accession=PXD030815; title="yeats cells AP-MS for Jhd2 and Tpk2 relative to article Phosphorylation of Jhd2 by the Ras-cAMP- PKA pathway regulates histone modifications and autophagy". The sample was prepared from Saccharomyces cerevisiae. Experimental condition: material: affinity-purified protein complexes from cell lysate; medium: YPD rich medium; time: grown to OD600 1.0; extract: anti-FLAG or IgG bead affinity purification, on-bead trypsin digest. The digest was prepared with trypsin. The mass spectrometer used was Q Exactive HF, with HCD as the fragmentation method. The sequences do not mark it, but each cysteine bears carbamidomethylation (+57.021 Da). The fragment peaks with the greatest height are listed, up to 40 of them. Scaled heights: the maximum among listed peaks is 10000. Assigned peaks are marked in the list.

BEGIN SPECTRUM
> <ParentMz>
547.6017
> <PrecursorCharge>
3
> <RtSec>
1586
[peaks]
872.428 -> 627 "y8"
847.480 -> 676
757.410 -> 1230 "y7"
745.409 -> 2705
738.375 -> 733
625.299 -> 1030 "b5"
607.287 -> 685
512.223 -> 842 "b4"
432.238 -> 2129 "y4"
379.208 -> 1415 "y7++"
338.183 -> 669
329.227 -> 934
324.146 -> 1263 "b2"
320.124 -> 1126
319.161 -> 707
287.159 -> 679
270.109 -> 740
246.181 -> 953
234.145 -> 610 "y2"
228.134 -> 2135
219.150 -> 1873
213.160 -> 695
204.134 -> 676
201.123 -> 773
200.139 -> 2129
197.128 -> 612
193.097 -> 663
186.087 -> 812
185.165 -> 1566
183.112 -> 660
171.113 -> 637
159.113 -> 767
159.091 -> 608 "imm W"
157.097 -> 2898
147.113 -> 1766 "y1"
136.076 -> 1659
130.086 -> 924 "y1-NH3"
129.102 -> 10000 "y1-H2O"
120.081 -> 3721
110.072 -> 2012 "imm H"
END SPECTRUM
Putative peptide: HWSTLGSDPLDPTSK (secure)
Modified residues: none
Molecular formula: C72H109N19O25
Calculated monoisotopic mass: 1639.7842 Da
Mass error: -0.6 ppm
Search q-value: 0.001
Protein: Elongation factor 2 (EFT1, P32324)
Protein's organism: Saccharomyces cerevisiae
Observed mass: 1639.783 Da
Peptide ends: one end was not made by the enzyme
Stretches of unproven order: H1-W2, S3-T4, G6-S7, P9-D11, P12-T13